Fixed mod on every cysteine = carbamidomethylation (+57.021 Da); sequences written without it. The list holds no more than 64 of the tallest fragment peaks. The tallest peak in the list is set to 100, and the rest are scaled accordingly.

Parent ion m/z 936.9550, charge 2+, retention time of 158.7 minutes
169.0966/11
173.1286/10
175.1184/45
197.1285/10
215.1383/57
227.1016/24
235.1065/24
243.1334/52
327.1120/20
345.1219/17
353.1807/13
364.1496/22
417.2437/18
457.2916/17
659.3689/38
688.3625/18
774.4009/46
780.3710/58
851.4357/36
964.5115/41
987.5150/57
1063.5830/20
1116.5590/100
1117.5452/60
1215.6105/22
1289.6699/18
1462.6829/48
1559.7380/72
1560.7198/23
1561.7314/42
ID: EIAPSCVENVDELIER (high, 99%)
PTMs: only the fixed ones | Calculated monoisotopic mass: 1871.8935 Da | Intensity explained: 64% | Bonds covered: 10 of 15 | Observed mass: 1871.895 Da | Order not shown by the fragments: E1-I2, S5-C6, N9-V10, E12-L13, I14-E15
Assignments: 175.1184 y1; 417.2437 y3; 659.3689 y5; 774.4009 y6; 987.5150 y8; 1116.5590 y9; 1215.6105 y10; 1462.6829 y12; 1559.7380 y13; 780.3710 y13++; 243.1334 b2; 215.1383 a2; 169.0966 int(AP); 327.1120 int(PSC-H2O); 345.1219 int(PSC)

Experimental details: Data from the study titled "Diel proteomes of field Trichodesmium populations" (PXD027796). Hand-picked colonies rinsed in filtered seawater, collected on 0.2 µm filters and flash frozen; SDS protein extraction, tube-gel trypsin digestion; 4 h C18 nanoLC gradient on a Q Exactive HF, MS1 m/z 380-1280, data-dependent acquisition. Sample details: organism: Trichodesmium; material: colonies of mixed morphology; setting: open ocean surface, subtropical Atlantic; extract: SDS protein extract, tryptic digest. Protein cleavage by trypsin. Recorded on Q Exactive HF.